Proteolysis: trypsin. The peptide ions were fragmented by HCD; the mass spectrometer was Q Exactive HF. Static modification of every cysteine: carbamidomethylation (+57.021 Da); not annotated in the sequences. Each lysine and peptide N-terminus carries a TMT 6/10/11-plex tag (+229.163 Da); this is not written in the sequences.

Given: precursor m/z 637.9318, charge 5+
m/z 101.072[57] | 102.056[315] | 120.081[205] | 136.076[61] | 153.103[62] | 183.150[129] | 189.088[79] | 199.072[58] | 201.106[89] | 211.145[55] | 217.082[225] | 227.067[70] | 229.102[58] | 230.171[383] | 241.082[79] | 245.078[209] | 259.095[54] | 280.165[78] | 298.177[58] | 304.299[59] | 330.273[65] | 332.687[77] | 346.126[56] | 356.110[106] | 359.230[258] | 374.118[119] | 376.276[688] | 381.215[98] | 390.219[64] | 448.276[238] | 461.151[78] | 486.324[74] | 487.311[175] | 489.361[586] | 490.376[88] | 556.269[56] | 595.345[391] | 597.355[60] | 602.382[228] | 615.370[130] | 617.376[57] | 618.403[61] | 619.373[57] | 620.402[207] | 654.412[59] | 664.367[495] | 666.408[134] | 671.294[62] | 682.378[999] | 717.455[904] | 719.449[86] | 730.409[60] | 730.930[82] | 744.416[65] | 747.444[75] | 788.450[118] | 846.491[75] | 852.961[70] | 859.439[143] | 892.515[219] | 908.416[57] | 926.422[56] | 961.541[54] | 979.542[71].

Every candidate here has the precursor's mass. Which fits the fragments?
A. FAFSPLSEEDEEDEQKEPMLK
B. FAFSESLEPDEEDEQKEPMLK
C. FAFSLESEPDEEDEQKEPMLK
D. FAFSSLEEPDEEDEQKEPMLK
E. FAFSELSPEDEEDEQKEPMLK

Option A: FAFSPLSEEDEEDEQKEPMLK.

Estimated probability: 0.99
Matched peaks:
* 101.072 = immonium Q
* 102.056 = immonium E
* 120.081 = immonium F
* 183.150 = int(PL-CO)
* 189.088 = int(SE-CO)
* 199.072 = int(SE-H2O)
* 201.106 = int(PM-CO)
* 211.145 = int(PL)
* 217.082 = int(SE)
* 227.067 = int(ED-H2O)
* 229.102 = int(PM)
* 230.171 = tag ion
* 241.082 = int(EE-H2O)
* 245.078 = int(ED)
* 259.095 = int(EE)
* 280.165 = int(SPL-H2O)
* 298.177 = int(SPL)
* 346.126 = int(SEE)
* 356.110 = int(EED-H2O)
* 359.230 = y4^2
* 374.118 = int(EED)
* 376.276 = y1
* 448.276 = b2
* 461.151 = int(SEED)
* 486.324 = int(QK)
* 487.311 = int(KE)
* 489.361 = y2
* 595.345 = b3
* 597.355 = int(EQK-H2O)
* 602.382 = y6^2
* 615.370 = int(EQK)
* 620.402 = y3
* 664.367 = b4-H2O
* 666.408 = y7^2
* 671.294 = int(PLSEED)
* 682.378 = b4
* 717.455 = y4
* 730.930 = y8^2
* 788.450 = y9^2
* 846.491 = y5
* 852.961 = y10^2
* 892.515 = b6
* 961.541 = b7-H2O
* 979.542 = b7